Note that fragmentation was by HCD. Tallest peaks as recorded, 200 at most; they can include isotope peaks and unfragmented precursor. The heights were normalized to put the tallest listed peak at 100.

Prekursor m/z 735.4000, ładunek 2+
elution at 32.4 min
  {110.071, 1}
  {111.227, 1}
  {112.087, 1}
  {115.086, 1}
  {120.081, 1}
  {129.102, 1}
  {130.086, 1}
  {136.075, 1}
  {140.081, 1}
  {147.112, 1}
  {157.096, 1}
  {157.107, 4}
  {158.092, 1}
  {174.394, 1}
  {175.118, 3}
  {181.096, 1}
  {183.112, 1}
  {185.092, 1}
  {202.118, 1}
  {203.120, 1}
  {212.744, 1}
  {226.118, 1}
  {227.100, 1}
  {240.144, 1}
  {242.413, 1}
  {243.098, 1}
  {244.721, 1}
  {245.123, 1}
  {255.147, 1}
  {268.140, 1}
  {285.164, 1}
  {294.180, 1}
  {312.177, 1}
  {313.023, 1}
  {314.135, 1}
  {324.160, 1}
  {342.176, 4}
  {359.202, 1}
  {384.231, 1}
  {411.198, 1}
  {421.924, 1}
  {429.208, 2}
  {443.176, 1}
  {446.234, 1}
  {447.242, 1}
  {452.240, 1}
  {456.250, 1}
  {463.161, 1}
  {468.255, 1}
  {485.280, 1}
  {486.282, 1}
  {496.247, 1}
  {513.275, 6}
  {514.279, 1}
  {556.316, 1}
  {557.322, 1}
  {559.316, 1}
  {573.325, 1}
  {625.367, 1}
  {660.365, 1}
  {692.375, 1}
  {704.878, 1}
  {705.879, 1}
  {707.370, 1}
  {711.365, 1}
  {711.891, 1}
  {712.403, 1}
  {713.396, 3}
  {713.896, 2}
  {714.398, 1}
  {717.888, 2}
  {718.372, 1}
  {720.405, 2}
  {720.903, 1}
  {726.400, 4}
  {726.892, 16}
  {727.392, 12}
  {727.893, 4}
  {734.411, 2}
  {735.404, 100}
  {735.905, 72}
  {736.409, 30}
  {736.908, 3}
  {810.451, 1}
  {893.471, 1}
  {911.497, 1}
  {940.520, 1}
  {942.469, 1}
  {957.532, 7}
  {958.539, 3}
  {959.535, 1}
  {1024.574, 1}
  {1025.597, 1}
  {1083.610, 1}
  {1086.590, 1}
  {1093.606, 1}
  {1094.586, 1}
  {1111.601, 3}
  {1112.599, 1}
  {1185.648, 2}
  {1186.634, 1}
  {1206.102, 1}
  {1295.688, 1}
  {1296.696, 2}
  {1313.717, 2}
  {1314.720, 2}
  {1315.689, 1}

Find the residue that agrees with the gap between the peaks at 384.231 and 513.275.
The gap equals 129.044 and corresponds to glutamate (E), which has a residue mass of 129.043.

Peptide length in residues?
Residue count: 13.

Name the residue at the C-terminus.
Arginine, i.e. R.

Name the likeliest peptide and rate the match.
1. RQVEPTVTISPSR [0.90]

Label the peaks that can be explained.
precursor^2 735.404 | precursor^2+i 735.905 | precursor^2+2i 736.409 | precursor-NH3^2 726.892 | precursor-NH3^2+i 727.392 | y9 957.532 | b4 513.275 | precursor-NH3^2+2i 727.893 | y3-NH3 342.176 | precursor-H2O^2 726.400 | y1-H2O 157.107 | y1 175.118 | y9+i 958.539 | b10 1111.601 | precursor^2+3i 736.908 | y12 1313.717 | y11 1185.648 | y12-NH3 1296.696 | y4-NH3 429.208 | y12+i 1314.720 | b10+i 1112.599 | b2-NH3 268.140 | y3 359.202 | a4 485.280 | b8 911.497 | b4-NH3 496.247 | b4+i 514.279 | a10 1083.610 | y4 446.234 | b8-H2O 893.471 | b3 384.231 | b6 711.365 | y9+2i 959.535 | b10-H2O 1093.606 | y5 559.316 | b10-NH3 1094.586 | y10 1086.590 | internal-SP 185.092 | a4+i 486.282 | internal-SP-CO 157.096 | y6 660.365 | b9 1024.574 | b12 1295.688 | y2-NH3 245.123 | y1-NH3 158.092 | y9-NH3 940.520 | b7 810.451 | b8^2 456.250 | Imm-R-NH3 112.087 | b10^2 556.316 | internal-EP 227.100 | b2 285.164